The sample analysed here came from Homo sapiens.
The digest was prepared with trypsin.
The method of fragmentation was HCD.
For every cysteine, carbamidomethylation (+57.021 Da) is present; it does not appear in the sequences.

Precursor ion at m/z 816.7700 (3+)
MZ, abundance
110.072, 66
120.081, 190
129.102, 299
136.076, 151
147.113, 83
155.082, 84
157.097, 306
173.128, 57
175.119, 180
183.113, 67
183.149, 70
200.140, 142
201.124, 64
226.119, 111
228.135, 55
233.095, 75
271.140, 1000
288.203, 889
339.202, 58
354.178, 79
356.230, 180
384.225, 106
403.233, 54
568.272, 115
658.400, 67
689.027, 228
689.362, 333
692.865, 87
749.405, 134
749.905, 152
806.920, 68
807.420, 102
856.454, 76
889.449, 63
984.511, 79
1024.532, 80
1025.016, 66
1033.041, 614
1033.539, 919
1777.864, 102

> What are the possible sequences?
GVNLPGAQVDLPGLSEQDVRDLR
Estimated probability: 99%

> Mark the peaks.
y1 +R	175.119
y2 +L	288.203
y3 +D	403.233
y5 +VR	658.400
y12 2+	692.865
y13 2+ +L	749.405
y14 2+ +D	806.920
y15 2+ +V	856.454
y18 2+ +GAQ	984.511
y19 2+ +P	1033.041
b2 +GV	157.097
b3 +N	271.140
b4 +L	384.225
y19-NH3 2+	1024.532
a2	129.102
a4	356.230
internal PG	155.082
internal LS-CO	173.128
internal LS-H2O	183.113
internal NL-CO	200.140
internal LS	201.124
internal PGA	226.119
internal NL	228.135
internal LPGA	339.202
internal PGAQ	354.178
internal PGAQVD	568.272
y13 2+ iso1	749.905
y14 2+ iso1	807.420
y19 2+ iso1	1033.539

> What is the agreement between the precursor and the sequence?
The error is +4.6 ppm, given a calculated m/z of 816.7662.